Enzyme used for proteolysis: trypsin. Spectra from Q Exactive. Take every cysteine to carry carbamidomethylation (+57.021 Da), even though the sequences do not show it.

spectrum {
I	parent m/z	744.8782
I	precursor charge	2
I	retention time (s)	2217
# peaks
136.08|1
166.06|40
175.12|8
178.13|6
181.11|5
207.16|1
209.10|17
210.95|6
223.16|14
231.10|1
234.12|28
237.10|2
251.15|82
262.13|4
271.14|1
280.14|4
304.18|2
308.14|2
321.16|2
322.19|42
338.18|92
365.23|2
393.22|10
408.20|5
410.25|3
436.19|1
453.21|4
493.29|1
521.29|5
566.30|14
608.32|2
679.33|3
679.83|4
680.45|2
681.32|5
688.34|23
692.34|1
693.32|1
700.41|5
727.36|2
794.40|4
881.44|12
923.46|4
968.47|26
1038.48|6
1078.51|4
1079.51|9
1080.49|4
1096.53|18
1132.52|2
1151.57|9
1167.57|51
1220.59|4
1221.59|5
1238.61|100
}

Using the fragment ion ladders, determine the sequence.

The neutral mass of the precursor (m/z 744.8782, 2+) is 1487.742 Da.

The y ladder begins at 19.018 (water plus a proton) and is read from the C-terminus:
y1 175.12: +156.10 = R
y2 338.18: +163.06 = Y
y3 453.21: +115.03 = D
y4 566.30: +113.09 = L/I
y5 681.32: +115.02 = D
y6 794.40: +113.08 = L/I
y7 881.44: +87.04 = S
y8 968.47: +87.03 = S
y9 1096.53: +128.06 = Q
y10 1167.57: +71.04 = A
y11 1238.61: +71.04 = A
Taking the last y ion from MH+ leaves 250.14 = a gap that could be H + L/I

b series, N-terminal end first, starting from the mass of a proton (1.007):
b2 251.15: +250.14 = a gap that could be H + L/I
b3 322.19: +71.04 = A
b4 393.22: +71.03 = A
b5 521.29: +128.07 = Q
b6 608.32: +87.03 = S
b? 923.46: +315.14 = a gap that could be E + W
b? 1151.57: +228.11 = a gap that could be D + L/I, or E + V, or M + P
The whole peptide (MH+ - H2O) lies 319.17 above the last b ion, matching a gap that could be R + Y

Combined: [250.14]AAQSSLDLDYR. These steps give only the mass of each gap. Leu and Ile weigh the same, so both are written L.

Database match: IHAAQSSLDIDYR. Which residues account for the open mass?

IH accounts for the 250.14 gap (calc. 250.143).
The whole peptide comes to 1487.737 Da, against 1487.742 measured.

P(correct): 99%
Ions assigned:
136.08  imm. Y
175.12  y_1
181.11  internal HA-28
209.10  internal HA
223.16  a_2
251.15  b_2
271.14  internal AAQ
280.14  internal HAA
304.18  b_3-18
321.16  y_2-17
322.19  b_3
338.18  y_2
365.23  a_4
393.22  b_4
408.20  internal HAAQ
453.21  y_3
521.29  b_5
566.30  y_4
608.32  b_6
679.33  y_12-18^2
679.83  y_12-18^2+i
681.32  y_5
688.34  y_12^2
794.40  y_6
881.44  y_7
923.46  b_9
968.47  y_8
1078.51  y_9-18
1079.51  y_9-17
1096.53  y_9
1151.57  b_11
1167.57  y_10
1220.59  y_11-18
1221.59  y_11-17
1238.61  y_11